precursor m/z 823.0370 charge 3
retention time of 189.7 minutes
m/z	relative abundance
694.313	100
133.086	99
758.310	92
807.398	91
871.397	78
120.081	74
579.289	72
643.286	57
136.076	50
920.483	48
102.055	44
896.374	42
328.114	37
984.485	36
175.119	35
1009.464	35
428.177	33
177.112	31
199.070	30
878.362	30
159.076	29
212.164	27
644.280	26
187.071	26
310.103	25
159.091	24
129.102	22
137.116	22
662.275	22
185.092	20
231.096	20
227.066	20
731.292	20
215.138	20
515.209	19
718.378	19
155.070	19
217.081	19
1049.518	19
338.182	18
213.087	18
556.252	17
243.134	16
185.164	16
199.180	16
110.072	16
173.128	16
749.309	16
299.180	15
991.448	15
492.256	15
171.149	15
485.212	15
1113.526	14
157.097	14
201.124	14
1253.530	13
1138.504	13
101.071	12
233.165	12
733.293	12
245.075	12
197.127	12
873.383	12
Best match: SPSQDFSFIEDTEILDSAM[+15.9949]YR 99%
Elemental formula: C107H159N25O40S | Calculated monoisotopic mass: 2466.0897 Da | Share of listed intensity explained: 62% | Bonds covered: 17 of 20 | Protein match: 182 kDa tankyrase-1-binding protein (TNKS1BP1, Q9C0C2) | Location: 1552-1572 | Neutral mass: 2466.089 Da
Fragment assignments: 101.071 -> immonium Q | 102.055 -> immonium E | 120.081 -> immonium F | 136.076 -> immonium Y | 157.097 -> a2 | 175.119 -> y1 | 185.092 -> b2 | 338.182 -> y2 | 428.177 -> internal PSQD | 485.212 -> y3 | 492.256 -> y4-CH4SO | 515.209 -> b5 | 556.252 -> y4 | 579.289 -> y5-CH4SO | 643.286 -> y5 | 662.275 -> b6 | 694.313 -> y6-CH4SO | 731.292 -> b7-H2O | 749.309 -> b7 | 758.310 -> y6 | 807.398 -> y7-CH4SO | 871.397 -> y7 | 878.362 -> b8-H2O | 896.374 -> b8 | 920.483 -> y8-CH4SO | 984.485 -> y8 | 991.448 -> b9-H2O | 1009.464 -> b9 | 1049.518 -> y9-CH4SO | 1113.526 -> y9 | 1138.504 -> b10 | 1253.530 -> b11

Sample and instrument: The analysed material came from Homo sapiens. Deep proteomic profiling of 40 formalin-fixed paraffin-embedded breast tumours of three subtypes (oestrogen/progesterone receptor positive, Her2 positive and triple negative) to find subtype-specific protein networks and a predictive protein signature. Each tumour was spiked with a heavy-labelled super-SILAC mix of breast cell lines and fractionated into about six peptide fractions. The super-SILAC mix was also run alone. Sample details: material: breast tumour tissue (FFPE) spiked with super-SILAC mix. Digestion: trypsin. Fragmentation method: HCD.